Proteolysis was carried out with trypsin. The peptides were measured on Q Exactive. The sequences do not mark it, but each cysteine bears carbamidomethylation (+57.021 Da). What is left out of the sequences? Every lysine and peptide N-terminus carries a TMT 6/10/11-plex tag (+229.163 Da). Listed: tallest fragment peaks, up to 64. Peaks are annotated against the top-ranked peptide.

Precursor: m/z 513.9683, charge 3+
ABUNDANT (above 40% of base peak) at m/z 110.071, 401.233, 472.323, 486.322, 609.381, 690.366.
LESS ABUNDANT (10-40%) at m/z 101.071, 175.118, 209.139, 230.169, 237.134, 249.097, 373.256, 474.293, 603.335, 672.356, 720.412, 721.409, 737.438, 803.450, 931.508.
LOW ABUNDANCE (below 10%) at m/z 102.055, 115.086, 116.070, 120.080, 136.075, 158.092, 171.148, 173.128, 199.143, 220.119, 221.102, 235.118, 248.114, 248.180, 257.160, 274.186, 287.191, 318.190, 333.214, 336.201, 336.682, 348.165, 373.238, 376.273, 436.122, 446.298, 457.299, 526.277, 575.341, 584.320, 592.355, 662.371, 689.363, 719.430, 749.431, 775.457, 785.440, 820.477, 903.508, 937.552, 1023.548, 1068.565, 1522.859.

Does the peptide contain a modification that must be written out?
No, none to report.

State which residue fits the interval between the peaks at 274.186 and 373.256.
Gap: 99.070 | Match: valine (V) | Residue mass: 99.068

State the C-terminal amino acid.
Arginine, written R.

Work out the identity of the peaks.
175.118,y1 +R
274.186,y2 +V
373.256,y3 +V
472.323,y4 +V
609.381,y5 +H
737.438,y6 +Q
937.552,y8 +SL
474.293,b2 +ML
603.335,b3 +E
690.366,b4 +S
803.450,b5 +L
931.508,b6 +Q
1068.565,b7 +H
584.320,b8++ +V
158.092,y1-NH3
257.160,y2-NH3
592.355,y5-NH3
720.412,y6-NH3
672.356,b4-H2O
785.440,b5-H2O
526.277,b7-NH3++
333.214,a1
446.298,a2
575.341,a3
662.371,a4
775.457,a5
903.508,a6
171.148,int(VV-CO)
199.143,int(VV)
209.139,int(HV-CO)
237.134,int(HV)
336.201,int(HVV)
101.071,imm Q
102.055,imm E
110.071,imm H
230.169,intact tag

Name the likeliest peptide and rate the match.
MLESLQHVVVR
Confidence in the match: 99%
Not ruled out: none in contention

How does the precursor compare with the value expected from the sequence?
The m/z calculates to 513.9675, so the error is +1.6 ppm.

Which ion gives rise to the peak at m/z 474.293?
m/z 474.293: b2, the first 2 residues (ML), charge 1+.

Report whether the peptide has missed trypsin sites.
None were missed.

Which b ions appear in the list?
b2, b3, b4, b5, b6, b7 and b8.